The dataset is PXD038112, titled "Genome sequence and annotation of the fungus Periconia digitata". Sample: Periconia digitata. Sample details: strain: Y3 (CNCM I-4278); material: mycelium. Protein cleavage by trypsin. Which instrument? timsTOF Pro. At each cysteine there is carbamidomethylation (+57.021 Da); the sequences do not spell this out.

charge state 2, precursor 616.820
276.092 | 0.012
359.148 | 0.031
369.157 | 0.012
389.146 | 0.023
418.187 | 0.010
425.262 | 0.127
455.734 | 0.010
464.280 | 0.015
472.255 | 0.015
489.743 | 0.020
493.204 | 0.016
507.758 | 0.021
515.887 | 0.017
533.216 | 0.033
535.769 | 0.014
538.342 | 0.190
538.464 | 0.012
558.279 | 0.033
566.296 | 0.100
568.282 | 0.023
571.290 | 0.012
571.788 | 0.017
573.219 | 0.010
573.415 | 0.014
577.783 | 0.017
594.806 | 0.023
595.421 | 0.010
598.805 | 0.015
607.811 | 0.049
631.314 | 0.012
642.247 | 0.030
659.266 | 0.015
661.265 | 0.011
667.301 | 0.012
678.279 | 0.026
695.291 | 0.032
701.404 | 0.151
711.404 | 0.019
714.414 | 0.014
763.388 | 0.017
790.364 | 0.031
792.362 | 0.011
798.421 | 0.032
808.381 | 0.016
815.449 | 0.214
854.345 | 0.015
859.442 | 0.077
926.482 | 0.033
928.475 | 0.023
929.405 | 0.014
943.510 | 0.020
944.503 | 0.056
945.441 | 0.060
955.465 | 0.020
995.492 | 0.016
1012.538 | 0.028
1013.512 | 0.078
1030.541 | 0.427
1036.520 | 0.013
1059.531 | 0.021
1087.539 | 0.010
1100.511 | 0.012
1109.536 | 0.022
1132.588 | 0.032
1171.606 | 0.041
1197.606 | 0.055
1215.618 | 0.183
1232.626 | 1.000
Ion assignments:
418.19  b4+
425.26  y3+
472.26  y7++
493.20  int(SQNY)
538.34  y4+
566.30  y9++
607.81  p-H2O++
667.30  a6+
678.28  b6-NH3+
695.29  b6+
701.40  y5+
790.36  b7-H2O+
798.42  y6-NH3+
808.38  b7+
815.45  y6+
926.48  y7-NH3+
943.51  y7+
945.44  b8+
1012.54  y8-H2O+
1013.51  y8-NH3+
1030.54  y8+
1232.63  p+
Proposed sequence: TTSQNYIHIR [0.99]
Mods: none | Elemental formula: C53H85N17O17 | Calculated mass: 1231.6309 Da | Protein: SUI1 domain-containing protein (PDIGIT_LOCUS11993, A0A9W4XY14) | Location: 26-35